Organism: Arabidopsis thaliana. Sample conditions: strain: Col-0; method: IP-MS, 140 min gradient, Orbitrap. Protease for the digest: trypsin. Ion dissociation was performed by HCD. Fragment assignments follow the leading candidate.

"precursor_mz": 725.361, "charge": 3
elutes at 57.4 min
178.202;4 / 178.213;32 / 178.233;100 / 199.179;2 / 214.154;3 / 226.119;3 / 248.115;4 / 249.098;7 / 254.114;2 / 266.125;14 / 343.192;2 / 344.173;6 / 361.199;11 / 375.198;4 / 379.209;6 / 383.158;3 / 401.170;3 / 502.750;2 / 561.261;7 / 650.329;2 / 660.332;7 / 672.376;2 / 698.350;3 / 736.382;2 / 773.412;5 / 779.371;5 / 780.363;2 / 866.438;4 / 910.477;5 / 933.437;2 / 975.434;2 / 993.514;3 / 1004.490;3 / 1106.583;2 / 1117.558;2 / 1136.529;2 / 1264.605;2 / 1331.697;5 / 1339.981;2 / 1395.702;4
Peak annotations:
  226.119 internal PGA
  248.115 b2-H2O
  249.098 b2-NH3
  266.125 b2
  361.199 b3-H2O
  375.198 y3
  379.209 b3
  401.170 internal PSSE
  502.750 b10 2+
  561.261 y5
  650.329 b6
  660.332 y6
  698.350 y13 2+
  773.412 y7
  779.371 b7
  910.477 y8
  933.437 b9
  993.514 y9-CH4SO
  1004.490 b10
  1117.558 b11
  1264.605 b12
  1395.702 y13
Proposed peptide: HQLPSSEPGALM(+15.99)HLVADNNK
ID confidence: confident
Not ruled out: none in contention
Modified residues: oxidation on M12
Elemental formula: C92H148N28O31S
Intensity explained: 37%
Precursor neutral mass: 2173.061 Da
Peptide ends: one end was not made by the enzyme
Residues the ladder does not order: H1-Q2, P4-S6, P8-G9, A16-D17, N18-K20